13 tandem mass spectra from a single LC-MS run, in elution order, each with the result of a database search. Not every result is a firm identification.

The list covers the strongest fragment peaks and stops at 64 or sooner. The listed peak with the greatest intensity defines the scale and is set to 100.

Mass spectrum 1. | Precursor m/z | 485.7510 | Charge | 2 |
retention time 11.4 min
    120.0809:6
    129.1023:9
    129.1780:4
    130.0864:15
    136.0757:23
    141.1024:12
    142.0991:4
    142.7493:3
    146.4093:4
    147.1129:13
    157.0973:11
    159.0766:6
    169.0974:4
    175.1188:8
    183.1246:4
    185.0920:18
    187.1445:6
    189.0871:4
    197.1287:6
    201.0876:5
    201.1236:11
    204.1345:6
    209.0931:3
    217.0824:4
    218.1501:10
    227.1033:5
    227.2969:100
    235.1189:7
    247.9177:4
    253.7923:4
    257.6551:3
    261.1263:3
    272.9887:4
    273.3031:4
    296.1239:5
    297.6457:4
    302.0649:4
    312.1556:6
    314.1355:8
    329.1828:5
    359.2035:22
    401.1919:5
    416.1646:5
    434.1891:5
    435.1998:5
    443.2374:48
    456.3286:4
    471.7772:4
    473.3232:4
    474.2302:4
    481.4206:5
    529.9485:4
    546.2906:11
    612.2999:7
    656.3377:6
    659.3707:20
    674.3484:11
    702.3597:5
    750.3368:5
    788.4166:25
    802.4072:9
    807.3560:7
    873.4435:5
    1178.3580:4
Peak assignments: y_1 +R at 175.1188, y_3 +PS at 359.2035, y_4 +D at 474.2302, y_6 +SL at 674.3484, y_7 +Q at 802.4072, y_8 +A at 873.4435, b_2 +PA at 169.0974, b_6 at 612.2999, y_6-H2O at 656.3377, a_2 at 141.1024
Candidate sequences:
#1 PAQSLDPSR: 0.85
#2 other: 0.15
Mods: none
Calculated monoisotopic mass: 969.4880 Da
Precursor error: -0.5 ppm
Share of listed intensity explained: 15%
Bond coverage: 6 of 8
Source protein: Protein phosphatase 1 regulatory subunit 12C (PPP1R12C, Q9BZL4)
Organism: Homo sapiens
Order not fixed by the main ion series: S4-L5, P7-S8

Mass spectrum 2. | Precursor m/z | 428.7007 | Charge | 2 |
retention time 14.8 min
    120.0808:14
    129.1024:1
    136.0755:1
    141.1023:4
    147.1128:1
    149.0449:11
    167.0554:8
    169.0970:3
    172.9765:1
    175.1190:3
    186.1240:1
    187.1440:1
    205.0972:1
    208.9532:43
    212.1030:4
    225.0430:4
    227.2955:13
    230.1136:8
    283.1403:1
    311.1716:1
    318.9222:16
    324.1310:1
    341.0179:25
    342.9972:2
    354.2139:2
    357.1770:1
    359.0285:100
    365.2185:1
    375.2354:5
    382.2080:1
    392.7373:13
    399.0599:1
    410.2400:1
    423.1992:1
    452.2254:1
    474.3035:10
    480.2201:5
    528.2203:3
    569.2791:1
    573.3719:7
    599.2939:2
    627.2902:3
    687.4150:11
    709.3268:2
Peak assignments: y_2 +PN at 230.1136, y_7 at 709.3268, b_2 +FG at 205.0972, b_5 +GEH at 528.2203, b_6 +V at 627.2902, y_2-H2O at 212.1030, y_3-H2O at 311.1716, a_6 at 599.2939, imm F at 120.0808
Candidate sequences:
#1 FGGEHVPN: 0.60
#2 other: 0.40

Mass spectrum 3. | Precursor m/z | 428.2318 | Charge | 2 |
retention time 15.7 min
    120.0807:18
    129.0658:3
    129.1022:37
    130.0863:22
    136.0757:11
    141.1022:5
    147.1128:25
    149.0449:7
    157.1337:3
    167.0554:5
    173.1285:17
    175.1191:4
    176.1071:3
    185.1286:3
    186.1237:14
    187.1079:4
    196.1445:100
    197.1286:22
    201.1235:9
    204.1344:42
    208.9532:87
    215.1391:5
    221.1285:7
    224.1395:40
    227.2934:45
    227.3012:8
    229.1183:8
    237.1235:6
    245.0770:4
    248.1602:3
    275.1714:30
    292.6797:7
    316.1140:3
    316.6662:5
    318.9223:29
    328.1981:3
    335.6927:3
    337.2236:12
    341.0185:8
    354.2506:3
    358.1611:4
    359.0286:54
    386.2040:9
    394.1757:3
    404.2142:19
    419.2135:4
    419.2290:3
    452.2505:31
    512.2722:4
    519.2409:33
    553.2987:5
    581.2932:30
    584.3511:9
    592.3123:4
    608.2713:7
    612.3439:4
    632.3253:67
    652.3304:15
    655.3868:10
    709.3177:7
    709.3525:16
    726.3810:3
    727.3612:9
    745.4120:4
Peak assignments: no ion series assigned
Candidate sequences: no reliable match

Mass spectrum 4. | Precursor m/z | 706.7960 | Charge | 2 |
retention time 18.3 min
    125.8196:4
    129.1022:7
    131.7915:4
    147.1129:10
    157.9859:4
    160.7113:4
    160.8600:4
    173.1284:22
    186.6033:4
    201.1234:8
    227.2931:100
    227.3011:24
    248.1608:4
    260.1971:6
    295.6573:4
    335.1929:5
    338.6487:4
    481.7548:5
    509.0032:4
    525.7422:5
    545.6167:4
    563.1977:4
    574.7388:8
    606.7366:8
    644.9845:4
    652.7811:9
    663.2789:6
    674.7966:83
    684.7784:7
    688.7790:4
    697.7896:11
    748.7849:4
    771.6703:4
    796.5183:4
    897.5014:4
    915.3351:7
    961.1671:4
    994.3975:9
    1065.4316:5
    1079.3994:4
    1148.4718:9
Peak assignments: y_1 +K at 147.1129, y_2 +T at 248.1608, y_3 +S at 335.1929, y_8 at 994.3975, y_9 +A at 1065.4316, y_10++ +M[Oxidation] at 606.7366, y_11++ +L at 663.2789, b_2 +SL at 201.1234, b_8 at 915.3351, y_1-H2O at 129.1022, y_10-CH4SO at 1148.4718, y_10-CH4SO++ at 574.7388, a_2 at 173.1284, p-CH4SO++ at 674.7966, p-H2O++ at 697.7896
Candidate sequences:
#1 SLM[Oxidation]ASEEEYSTK with a sodium ion in place of a proton (+21.982 Da); the site is not settled: 0.90

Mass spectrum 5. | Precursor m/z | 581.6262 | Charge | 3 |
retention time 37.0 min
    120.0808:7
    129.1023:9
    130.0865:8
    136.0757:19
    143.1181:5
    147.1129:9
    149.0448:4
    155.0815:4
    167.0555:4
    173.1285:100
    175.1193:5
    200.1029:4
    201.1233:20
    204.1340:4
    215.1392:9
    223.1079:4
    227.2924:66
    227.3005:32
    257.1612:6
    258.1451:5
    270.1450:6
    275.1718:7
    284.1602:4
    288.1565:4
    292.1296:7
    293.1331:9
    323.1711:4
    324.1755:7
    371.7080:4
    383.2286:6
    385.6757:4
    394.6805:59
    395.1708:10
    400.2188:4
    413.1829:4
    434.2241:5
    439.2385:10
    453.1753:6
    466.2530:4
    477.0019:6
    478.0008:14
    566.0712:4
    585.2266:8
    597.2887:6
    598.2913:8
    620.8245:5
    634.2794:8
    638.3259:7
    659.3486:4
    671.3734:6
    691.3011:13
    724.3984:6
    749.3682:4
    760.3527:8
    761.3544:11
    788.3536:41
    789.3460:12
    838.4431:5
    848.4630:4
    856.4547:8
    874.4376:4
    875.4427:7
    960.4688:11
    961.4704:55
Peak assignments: y_1 +K at 147.1129, y_2 +G at 204.1340, y_7 at 634.2794, y_8 +G at 691.3011, y_9 +P at 788.3536, y_9++ at 394.6805, b_7 at 671.3734, b_10 +AGG at 856.4547, y_1-H2O at 129.1023, y_1-NH3 at 130.0865, y_9-H2O++ at 385.6757, b_3-H2O at 284.1602, b_4-H2O at 383.2286, b_8-H2O at 724.3984, b_10-H2O at 838.4431, int(AAG) at 200.1029
Candidate sequences:
#1 TSIVQAAAGGVPGGGSNN[Deamidated]GK: 0.80
#2 TSIVQAAAGGVPGGGSN[Deamidated]NGK: 0.10
Source protein: PDZ and LIM domain protein 7 (PDLIM7, Q9NR12)
Organism: Homo sapiens

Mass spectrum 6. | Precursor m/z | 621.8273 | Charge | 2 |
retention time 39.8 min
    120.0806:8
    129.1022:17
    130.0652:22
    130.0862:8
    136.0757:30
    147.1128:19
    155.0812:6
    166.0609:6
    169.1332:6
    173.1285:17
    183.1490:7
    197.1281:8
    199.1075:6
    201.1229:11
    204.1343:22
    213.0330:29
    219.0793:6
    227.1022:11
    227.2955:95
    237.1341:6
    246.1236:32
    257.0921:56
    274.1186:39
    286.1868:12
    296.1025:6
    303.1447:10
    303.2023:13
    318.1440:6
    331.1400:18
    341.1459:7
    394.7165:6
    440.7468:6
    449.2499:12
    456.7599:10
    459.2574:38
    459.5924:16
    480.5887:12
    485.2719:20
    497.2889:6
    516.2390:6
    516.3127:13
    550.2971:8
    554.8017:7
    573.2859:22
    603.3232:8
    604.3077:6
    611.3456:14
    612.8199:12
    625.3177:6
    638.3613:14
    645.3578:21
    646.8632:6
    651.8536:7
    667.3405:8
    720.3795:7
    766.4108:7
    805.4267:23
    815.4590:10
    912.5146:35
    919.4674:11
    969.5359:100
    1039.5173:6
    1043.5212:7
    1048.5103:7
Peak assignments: y_1 +K at 147.1128, y_2 +G at 204.1343, y_3 +V at 303.2023, y_6 +GGV at 516.3127, y_7 +E at 645.3578, y_9 +GL at 815.4590, y_10 +P at 912.5146, y_10++ at 456.7599, y_11 +G at 969.5359, y_11++ at 485.2719, b_2 +AW[Oxidation] at 274.1186, b_3 +G at 331.1400, b_11 at 1039.5173, y_1-H2O at 129.1022, y_1-NH3 at 130.0862, a_2 at 246.1236, a_3 at 303.1447, p-H2O++ at 612.8199
Candidate sequences:
#1 AW[Oxidation]GPGLEGGVVGK: 0.75
#2 other: 0.25

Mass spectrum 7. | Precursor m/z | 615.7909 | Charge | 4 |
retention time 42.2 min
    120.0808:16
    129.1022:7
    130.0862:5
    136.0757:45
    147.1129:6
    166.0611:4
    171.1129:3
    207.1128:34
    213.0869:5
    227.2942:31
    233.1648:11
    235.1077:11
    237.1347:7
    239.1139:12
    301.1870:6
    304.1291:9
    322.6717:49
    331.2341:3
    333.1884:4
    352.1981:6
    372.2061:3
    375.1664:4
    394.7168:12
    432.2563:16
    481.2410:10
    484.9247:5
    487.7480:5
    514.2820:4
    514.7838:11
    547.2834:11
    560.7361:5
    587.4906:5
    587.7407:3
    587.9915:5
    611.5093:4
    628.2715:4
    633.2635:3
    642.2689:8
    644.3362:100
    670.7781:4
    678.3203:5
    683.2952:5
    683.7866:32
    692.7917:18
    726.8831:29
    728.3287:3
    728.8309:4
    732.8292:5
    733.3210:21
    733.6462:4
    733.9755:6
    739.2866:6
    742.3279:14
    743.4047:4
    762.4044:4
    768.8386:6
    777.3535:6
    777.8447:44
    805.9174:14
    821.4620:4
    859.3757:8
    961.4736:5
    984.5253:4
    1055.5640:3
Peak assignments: y_3 +TGR at 333.1884, y_4 +V at 432.2563, y_5 +D at 547.2834, y_6 +P at 644.3362, y_6++ at 322.6717, y_7 +V at 743.4047, y_7++ at 372.2061, b_2 +TH at 239.1139, b_3 +I at 352.1981, b_4 +Q[Deamidated] at 481.2410, b_10++ at 560.7361, b_11++ +Y at 642.2689, b_12++ +T at 692.7917, b_13++ +V at 742.3279, b_14++ +A at 777.8447, b_15++ +Y at 859.3757, b_11-H2O++ at 633.2635, b_12-H2O++ at 683.7866, b_13-H2O++ at 733.3210, b_14-H2O++ at 768.8386, int(VA) at 171.1129, int(AY-CO) at 207.1128, int(PD) at 213.0869, int(AY) at 235.1077, imm Y at 136.0757
Candidate sequences:
#1 THIQ[Deamidated]DNHDGTYTVAYVPDVTGR: 0.80
#2 THIQDN[Deamidated]HDGTYTVAYVPDVTGR: 0.15
Source protein: Filamin-A (FLNA, P21333)
Organism: Homo sapiens

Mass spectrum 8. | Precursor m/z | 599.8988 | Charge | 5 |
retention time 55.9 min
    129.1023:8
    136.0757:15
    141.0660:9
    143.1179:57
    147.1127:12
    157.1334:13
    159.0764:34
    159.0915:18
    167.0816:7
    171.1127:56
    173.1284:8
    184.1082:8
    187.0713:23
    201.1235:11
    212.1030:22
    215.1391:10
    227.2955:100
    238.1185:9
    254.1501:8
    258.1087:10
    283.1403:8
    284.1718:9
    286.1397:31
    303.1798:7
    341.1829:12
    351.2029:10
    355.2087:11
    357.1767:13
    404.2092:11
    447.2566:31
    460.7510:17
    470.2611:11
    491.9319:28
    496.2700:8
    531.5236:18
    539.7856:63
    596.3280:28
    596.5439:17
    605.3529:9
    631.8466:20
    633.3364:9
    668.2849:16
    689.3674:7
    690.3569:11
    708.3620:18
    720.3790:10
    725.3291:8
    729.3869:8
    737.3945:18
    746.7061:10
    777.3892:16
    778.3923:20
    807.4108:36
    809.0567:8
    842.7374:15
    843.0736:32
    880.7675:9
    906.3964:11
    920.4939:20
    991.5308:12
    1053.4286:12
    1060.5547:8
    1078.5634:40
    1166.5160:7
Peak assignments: y_1 +K at 147.1127, y_2 +H at 284.1718, y_3 +A at 355.2087, y_5 +LH at 605.3529, y_5++ at 303.1798, y_6 +D at 720.3790, y_7 +S at 807.4108, y_7++ at 404.2092, y_8 +L at 920.4939, y_8++ at 460.7510, y_9 +A at 991.5308, y_9++ at 496.2700, y_10 +S at 1078.5634, y_10++ at 539.7856, y_11++ +L at 596.3280, y_12++ +A at 631.8466, y_14++ +PN at 737.3945, y_14+++ at 491.9319, y_23+++ at 809.0567, y_24+++ +T at 842.7374, b_2 +VA at 171.1127, b_3 +D at 286.1397, b_4 +A at 357.1767, b_5 +L at 470.2611, y_1-H2O at 129.1023, y_10-H2O at 1060.5547, a_2 at 143.1179, int(SA-H2O) at 141.0660, int(SA) at 159.0764, int(LS-CO) at 173.1284, int(PN-CO) at 184.1082, int(AD) at 187.0713, int(LS) at 201.1235, int(PN) at 212.1030, int(LT) at 215.1391, int(ADA) at 258.1087, int(PNA) at 283.1403, y_24+++ M+1 at 843.0736
Candidate sequences:
#1 VADALTN[Ammonia-loss]AVAHVDDM[Oxidation]PNALSALSDLHAHK: 0.60
#2 other: 0.40

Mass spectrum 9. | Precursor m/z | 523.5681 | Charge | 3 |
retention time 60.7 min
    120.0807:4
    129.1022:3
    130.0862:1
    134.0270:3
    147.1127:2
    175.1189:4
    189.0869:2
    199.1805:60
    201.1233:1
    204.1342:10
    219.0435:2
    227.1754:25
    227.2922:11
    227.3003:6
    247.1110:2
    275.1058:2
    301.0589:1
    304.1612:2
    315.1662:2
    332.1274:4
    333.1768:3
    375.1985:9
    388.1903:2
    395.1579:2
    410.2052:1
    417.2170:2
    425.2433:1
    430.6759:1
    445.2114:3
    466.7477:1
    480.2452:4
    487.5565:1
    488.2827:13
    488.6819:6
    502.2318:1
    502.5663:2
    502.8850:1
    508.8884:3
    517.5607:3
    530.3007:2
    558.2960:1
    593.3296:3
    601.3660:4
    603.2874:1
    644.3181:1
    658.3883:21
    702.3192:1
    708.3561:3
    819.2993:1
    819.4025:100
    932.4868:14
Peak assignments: y_1 +K at 147.1127, y_2 +G at 204.1342, y_3 +E at 333.1768, y_4 +F at 480.2452, y_5 +L at 593.3296, y_1-H2O at 129.1022, y_1-NH3 at 130.0862, y_3-H2O at 315.1662, a_2 at 189.0869, p-CH4SO+++ at 502.2318, p-H2O+++ at 517.5607, imm F at 120.0807, p-CH4SO+++ M+1 at 502.5663
Candidate sequences:
#1 TDM[Oxidation]FQTVDLFEGK with a sodium ion in place of a proton (+21.982 Da); the site is not settled: 0.40
#2 other: 0.60

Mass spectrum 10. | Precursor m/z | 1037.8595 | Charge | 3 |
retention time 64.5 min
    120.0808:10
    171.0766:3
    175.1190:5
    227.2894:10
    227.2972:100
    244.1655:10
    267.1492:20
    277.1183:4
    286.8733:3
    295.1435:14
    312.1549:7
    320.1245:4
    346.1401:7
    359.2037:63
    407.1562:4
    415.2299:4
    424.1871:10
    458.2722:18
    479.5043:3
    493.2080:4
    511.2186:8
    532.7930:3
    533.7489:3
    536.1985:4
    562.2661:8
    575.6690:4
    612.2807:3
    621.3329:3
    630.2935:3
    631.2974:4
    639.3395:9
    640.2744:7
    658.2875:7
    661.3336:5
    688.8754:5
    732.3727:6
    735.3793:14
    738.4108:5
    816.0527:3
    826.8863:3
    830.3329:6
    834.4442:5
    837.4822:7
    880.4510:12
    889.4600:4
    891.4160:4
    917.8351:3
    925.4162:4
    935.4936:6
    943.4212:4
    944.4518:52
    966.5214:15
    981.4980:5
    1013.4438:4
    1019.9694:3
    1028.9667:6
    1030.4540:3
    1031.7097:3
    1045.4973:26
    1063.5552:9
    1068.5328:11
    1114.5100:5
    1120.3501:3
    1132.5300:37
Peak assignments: y_1 +R at 175.1190, y_3 +PS at 359.2037, y_4 +V at 458.2722, y_5 +Y at 621.3329, y_6 +N at 735.3793, y_7 +V at 834.4442, y_8 +T at 935.4936, y_9 +Q at 1063.5552, b_7 at 738.4108, b_8 +V at 837.4822, b_9 +E at 966.5214, b_12++ +PVD at 639.3395, b_13++ +V at 688.8754, b_3-H2O at 267.1492, int(PVD) at 312.1549
Candidate sequences:
#1 VQGPK[Carboxymethyl]GLVEPVDVVDNADGTQTVNYVPSR: 0.35
#2 other: 0.65

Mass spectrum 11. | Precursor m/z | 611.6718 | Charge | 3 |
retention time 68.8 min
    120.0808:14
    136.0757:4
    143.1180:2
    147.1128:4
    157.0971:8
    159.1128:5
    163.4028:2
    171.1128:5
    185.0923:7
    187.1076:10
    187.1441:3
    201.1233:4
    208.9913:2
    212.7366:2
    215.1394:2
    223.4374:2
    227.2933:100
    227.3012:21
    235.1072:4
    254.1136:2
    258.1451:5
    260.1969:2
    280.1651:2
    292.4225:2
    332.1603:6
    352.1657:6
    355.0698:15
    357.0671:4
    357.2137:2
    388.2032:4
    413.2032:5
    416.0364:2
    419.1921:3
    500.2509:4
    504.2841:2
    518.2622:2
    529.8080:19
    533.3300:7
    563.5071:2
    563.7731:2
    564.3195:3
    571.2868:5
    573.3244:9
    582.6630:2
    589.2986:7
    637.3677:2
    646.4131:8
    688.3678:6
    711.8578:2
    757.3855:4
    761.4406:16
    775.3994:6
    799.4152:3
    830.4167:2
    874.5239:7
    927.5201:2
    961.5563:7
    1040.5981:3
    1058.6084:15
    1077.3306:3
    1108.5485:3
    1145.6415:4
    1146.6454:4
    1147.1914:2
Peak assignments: y_1 +K at 147.1128, y_2 +I at 260.1969, y_4 +SK[Carboxymethyl] at 533.3300, y_5 +L at 646.4131, y_6 +D at 761.4406, y_7 +L at 874.5239, y_8 +S at 961.5563, y_9 +P at 1058.6084, y_9++ at 529.8080, y_10 +S at 1145.6415, y_10++ at 573.3244, y_16+++ at 582.6630, b_2 +SP at 185.0923, b_3 +F at 332.1603, b_4 +S at 419.1921, b_5 +V at 518.2622, b_6 +A at 589.2986, b_7 +V at 688.3678, b_8 +S at 775.3994, y_3-NH3++ at 215.1394, y_9-H2O at 1040.5981, y_10-H2O++ at 564.3195, b_5-H2O at 500.2509, b_6-H2O at 571.2868, b_8-H2O at 757.3855, a_2 at 157.0971, int(VA-CO) at 143.1180, int(SV-CO) at 159.1128, int(VA) at 171.1128, int(SV) at 187.1076, int(SL) at 201.1233, int(FS) at 235.1072, int(SVA) at 258.1451, int(SVAV) at 357.2137, int(PSLD) at 413.2032, imm F at 120.0808, y_10 M+1 at 1146.6454
Candidate sequences:
#1 SPFSVAVSPSLDLSK[Carboxymethyl]IK: 0.70
#2 other: 0.30

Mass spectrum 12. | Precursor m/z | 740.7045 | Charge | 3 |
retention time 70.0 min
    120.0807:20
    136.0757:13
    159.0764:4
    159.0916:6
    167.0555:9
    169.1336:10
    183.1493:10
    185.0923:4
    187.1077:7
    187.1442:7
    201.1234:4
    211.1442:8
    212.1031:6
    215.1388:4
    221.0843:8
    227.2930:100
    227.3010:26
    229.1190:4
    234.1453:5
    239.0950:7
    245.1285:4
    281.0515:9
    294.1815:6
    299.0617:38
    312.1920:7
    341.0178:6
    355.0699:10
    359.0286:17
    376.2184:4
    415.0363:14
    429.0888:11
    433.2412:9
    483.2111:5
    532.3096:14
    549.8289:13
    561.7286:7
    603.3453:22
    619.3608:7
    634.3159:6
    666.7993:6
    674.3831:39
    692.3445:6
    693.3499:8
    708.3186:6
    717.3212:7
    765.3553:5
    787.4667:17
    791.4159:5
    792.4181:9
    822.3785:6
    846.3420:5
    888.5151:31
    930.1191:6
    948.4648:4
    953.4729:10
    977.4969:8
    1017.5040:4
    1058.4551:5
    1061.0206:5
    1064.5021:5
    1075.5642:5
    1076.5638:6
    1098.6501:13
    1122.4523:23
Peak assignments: y_2 +SK at 234.1453, y_4 +AA at 376.2184, y_5 +G at 433.2412, y_6 +V at 532.3096, y_7 +A at 603.3453, y_8 +A at 674.3831, y_9 +L at 787.4667, y_10 +T at 888.5151, y_12 +PL at 1098.6501, y_12++ at 549.8289, y_18++ at 953.4729, y_19++ +Q at 1017.5040, y_20++ +S at 1061.0206, b_2 +VS at 187.1077, b_9 at 1122.4523, b_9-CH4SO at 1058.4551, int(PLT-H2O) at 294.1815, int(PLT) at 312.1920, imm F at 120.0807, imm Y at 136.0757
Candidate sequences:
#1 VSQM[Oxidation]AQYFEPLTLAAVGAASK + a sodium ion in place of a proton (+21.982 Da) (site open): 0.90
Source protein: Talin-1 (TLN1, Q9Y490)
Organism: Homo sapiens

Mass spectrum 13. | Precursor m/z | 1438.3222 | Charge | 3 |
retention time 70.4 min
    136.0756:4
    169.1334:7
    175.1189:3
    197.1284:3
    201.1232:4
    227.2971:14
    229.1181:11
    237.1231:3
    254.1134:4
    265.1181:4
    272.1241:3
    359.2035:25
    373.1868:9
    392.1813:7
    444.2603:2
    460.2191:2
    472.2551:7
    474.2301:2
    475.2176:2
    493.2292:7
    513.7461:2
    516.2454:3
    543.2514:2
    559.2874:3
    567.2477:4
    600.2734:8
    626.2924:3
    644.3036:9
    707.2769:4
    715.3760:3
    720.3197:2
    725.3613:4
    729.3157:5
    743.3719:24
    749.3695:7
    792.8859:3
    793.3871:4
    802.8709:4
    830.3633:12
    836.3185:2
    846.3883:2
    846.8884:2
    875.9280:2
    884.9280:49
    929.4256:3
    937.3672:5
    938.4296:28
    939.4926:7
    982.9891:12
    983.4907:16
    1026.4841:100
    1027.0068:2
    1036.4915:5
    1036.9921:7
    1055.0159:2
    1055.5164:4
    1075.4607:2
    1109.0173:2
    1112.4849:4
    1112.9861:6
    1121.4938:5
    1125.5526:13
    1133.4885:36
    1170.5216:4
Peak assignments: no ion series assigned
Candidate sequences: no peptide assigned

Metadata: Species: Homo sapiens. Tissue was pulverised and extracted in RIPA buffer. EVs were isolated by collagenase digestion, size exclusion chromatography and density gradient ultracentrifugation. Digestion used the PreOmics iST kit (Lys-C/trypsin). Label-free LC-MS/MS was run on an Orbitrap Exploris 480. Enzyme used for proteolysis: trypsin. Measured on Orbitrap Exploris 480 (HCD).